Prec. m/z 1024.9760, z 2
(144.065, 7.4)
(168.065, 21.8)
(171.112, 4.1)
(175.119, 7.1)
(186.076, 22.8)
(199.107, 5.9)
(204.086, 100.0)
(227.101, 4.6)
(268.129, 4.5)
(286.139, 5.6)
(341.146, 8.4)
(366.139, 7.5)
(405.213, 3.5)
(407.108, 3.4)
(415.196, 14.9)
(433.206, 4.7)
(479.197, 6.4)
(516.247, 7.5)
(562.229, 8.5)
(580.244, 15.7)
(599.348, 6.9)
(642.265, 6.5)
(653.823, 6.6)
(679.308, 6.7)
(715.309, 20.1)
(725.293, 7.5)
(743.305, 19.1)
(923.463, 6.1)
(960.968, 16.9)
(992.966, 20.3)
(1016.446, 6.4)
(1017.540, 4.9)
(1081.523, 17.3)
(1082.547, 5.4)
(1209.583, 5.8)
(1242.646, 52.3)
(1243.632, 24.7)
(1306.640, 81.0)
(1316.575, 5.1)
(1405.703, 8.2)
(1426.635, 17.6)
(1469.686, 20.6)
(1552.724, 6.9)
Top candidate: TPSFM(ox)YPQGTSSSQM(ox)VLR (prob. 99%)
PTMs: oxidation on M5 and oxidation on M15 | Molecular formula: C87H137N23O30S2 | Calculated mass: 2047.9343 Da | Precursor mass error: +1.5 ppm | Matched intensity: 53% | Protein: Neurofascin (Nfasc, Q810U3) | Position in protein: 243-260 | Species: Mus musculus
Ion assignments: a2+ 171.112; y1+ 175.119; b2+ 199.107; b3-H2O+ 268.129; b3+ 286.139; a4+ 405.213; b4-H2O+ 415.196; b4+ 433.206; internal PSFM(ox) 479.197; b5-CH4SO+ 516.247; b5-H2O+ 562.229; b5+ 580.244; y12++ 653.823; b6-CH4SO+ 679.308; a6+ 715.309; b6-H2O+ 725.293; b6+ 743.305; y8+ 923.463; y10+ 1081.523; y11+ 1209.583; y12-CH4SO+ 1242.646; y12+ 1306.640; y13-CH4SO+ 1405.703; y13+ 1469.686

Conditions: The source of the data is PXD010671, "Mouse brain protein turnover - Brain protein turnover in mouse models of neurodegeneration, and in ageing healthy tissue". Biological source: Mus musculus. The sample: medium: heavy lysine (13C6-lysine) diet. Protease used: trypsin. MS/MS on Q Exactive, fragmentation by HCD.